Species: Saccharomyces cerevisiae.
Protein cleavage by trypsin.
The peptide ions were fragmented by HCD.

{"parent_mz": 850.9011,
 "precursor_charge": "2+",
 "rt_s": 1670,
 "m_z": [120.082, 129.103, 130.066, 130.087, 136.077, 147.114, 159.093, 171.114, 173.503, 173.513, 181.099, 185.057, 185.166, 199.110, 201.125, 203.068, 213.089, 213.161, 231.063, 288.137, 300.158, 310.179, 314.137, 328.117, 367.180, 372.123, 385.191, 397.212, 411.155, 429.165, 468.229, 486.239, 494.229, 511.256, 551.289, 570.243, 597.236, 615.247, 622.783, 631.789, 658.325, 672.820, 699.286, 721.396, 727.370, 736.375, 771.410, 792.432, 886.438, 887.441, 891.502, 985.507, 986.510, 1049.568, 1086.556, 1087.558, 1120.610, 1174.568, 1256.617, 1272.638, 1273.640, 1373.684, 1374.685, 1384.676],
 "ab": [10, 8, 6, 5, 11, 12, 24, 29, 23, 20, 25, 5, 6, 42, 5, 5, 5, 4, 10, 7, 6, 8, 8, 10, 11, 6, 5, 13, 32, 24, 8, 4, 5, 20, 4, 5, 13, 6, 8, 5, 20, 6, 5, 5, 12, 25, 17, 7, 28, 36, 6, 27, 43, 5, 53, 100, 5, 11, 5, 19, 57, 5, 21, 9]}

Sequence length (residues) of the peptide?
Length: 14 residues.

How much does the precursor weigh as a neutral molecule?
Using (m/z − 1.00728) × 2, the mass is 1699.788 Da.

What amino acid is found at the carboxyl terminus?
K, lysine.

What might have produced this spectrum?
1) DDPTWTVDLFNSYK, almost certain, 99%

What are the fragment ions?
{"imm(F)": 120.082, "y1-H2O": 129.103, "y1-NH3": 130.087, "imm(Y)": 136.077, "y1": 147.114, "imm(W)": 159.093, "a2": 203.068, "b2": 231.063, "y2": 310.179, "internal DPT": 314.137, "b3": 328.117, "internal PTW-H2O": 367.180, "internal PTW": 385.191, "y3": 397.212, "b4-H2O": 411.155, "b4": 429.165, "internal PTWT": 486.239, "y4-NH3": 494.229, "y4": 511.256, "b5-H2O": 597.236, "b5": 615.247, "y5": 658.325, "y6": 771.410, "y7": 886.438, "y8": 985.507, "y9": 1086.556, "y10": 1272.638, "y11": 1373.684}

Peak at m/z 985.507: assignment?
m/z 985.507 is identified as y8, representing the last 8 residues (VDLFNSYK), charge 1+.

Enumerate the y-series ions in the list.
y1, y2, y3, y4, y5, y6, y7, y8, y9, y10 and y11.